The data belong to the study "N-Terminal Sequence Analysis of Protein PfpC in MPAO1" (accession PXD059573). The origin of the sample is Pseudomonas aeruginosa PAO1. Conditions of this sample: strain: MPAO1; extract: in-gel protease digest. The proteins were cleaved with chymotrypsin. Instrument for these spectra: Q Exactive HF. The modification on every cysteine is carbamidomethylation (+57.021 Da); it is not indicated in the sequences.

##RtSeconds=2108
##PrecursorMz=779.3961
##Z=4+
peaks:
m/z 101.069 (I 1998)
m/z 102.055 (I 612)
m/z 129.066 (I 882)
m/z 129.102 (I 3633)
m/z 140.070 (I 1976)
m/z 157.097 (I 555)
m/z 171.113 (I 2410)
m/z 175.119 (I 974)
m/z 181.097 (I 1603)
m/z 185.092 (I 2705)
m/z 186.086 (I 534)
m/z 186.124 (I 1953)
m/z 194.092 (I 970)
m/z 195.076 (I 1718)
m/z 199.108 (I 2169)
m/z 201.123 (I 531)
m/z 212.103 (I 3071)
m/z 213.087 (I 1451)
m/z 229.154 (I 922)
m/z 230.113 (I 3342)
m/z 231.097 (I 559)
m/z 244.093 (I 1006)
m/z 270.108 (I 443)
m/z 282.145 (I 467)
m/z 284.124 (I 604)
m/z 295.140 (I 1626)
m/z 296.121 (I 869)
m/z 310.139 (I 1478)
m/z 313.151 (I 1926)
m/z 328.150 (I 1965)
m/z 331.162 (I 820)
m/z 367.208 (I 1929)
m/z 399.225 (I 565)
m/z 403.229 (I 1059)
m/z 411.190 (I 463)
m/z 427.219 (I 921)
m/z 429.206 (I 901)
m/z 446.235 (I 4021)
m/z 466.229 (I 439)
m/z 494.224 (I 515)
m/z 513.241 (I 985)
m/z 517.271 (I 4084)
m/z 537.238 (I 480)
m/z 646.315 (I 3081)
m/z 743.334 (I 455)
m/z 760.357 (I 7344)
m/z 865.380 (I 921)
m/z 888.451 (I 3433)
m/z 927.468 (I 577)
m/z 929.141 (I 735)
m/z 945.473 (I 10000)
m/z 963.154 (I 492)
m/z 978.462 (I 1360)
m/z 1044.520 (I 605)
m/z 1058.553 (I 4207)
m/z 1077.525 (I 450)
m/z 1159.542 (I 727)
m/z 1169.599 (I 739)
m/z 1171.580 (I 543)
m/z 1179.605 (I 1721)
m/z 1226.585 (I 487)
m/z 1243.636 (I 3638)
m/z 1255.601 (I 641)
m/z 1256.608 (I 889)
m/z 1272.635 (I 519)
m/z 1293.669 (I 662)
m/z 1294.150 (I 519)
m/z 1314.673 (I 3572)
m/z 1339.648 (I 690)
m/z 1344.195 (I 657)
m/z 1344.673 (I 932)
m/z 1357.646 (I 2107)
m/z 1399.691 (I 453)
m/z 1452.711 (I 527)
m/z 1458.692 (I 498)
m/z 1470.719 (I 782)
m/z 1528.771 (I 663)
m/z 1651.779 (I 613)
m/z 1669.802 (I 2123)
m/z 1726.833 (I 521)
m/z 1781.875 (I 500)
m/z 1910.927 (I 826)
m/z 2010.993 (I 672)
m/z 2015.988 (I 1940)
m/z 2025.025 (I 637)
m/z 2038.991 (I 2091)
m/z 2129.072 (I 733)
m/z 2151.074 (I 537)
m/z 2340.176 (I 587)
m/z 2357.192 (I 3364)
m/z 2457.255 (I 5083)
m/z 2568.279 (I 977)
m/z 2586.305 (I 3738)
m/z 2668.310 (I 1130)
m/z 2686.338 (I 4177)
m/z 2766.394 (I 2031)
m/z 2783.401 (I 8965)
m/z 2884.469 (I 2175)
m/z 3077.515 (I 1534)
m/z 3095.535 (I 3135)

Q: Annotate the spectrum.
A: [(175.119, "y1 +R"), (446.235, "y4 +PSS"), (517.271, "y5 +A"), (646.315, "y6 +E"), (760.357, "y7 +N"), (888.451, "y8 +K"), (945.473, "y9 +G"), (1058.553, "y10 +L"), (1243.636, "y12 +GQ"), (1314.673, "y13 +A"), (2015.988, "y19"), (2129.072, "y20 +I"), (1179.605, "y22++ +TQ"), (2457.255, "y23 +V"), (2586.305, "y24 +E"), (1293.669, "y24++"), (1344.195, "y25++ +T"), (230.113, "b2 +QT"), (331.162, "b3 +T"), (2766.394, "b26"), (1470.719, "b28++ +SS"), (429.206, "y4-NH3"), (743.334, "y7-NH3"), (927.468, "y9-H2O"), (1169.599, "y11-NH3"), (2340.176, "y22-H2O"), (2568.279, "y24-H2O"), (212.103, "b2-H2O"), (213.087, "b2-NH3"), (313.151, "b3-H2O"), (411.190, "b4-NH3"), (1669.802, "b15-H2O"), (1910.927, "b18-H2O"), (2038.991, "b19-H2O"), (129.066, "internal AG"), (157.097, "internal PS-CO"), (171.113, "internal LG"), (181.097, "internal TP-H2O"), (185.092, "internal PS"), (186.086, "internal GQ"), (186.124, "internal GK"), (199.108, "internal TP"), (201.123, "internal VT"), (231.097, "internal TE"), (244.093, "internal NE"), (310.139, "internal PTE-H2O"), (328.150, "internal PTE"), (427.219, "internal PTEV"), (102.055, "imm E")]

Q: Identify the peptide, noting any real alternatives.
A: QTTPTEVTQITRDDTIAGQLGKNEAPSSR [near certain]

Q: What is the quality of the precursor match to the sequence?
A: Using the theoretical m/z of 779.3970, one obtains an error of -1.2 ppm.

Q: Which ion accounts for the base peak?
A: The peak at m/z 945.473 is y9: the last 9 residues (GKNEAPSSR), charge 1+.

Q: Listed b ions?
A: b2, b3, b26 and b28.